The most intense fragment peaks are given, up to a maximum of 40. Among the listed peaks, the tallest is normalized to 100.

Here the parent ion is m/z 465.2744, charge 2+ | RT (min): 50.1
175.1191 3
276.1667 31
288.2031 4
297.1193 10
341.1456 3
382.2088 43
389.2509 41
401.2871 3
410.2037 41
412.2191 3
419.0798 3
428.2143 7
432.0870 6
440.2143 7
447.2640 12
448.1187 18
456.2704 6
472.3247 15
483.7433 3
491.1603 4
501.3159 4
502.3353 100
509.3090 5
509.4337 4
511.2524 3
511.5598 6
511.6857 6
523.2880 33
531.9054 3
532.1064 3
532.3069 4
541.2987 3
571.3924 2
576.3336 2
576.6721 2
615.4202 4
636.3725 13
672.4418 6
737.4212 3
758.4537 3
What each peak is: y1 at 175.1191; y2 at 276.1667; b4-H2O at 297.1193; y3 at 389.2509; b5-H2O at 410.2037; b5 at 428.2143; precursor-H2O²⁺ at 456.2704; y4 at 502.3353; b6-H2O at 523.2880; b6 at 541.2987; y5 at 615.4202; b7-H2O at 636.3725; y6 at 672.4418; b8-H2O at 737.4212
Candidate peptides:
* EGAGILLTR: 99%
Modifications: none
Molecular formula: C40H72N12O13
Share of listed intensity explained: 64%
Cleavages seen: 6 of 8
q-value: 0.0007
Order not shown by the fragments: E1-A3

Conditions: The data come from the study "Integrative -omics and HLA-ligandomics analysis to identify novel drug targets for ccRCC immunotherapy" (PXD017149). Sample organism: Homo sapiens. Recorded for this sample: material: non-tumor kidney tissue; clinical group: non-tumor tissue of ccRCC patient. Digestion enzyme: none used. Mass spectrometer LTQ Orbitrap, fragmentation CID.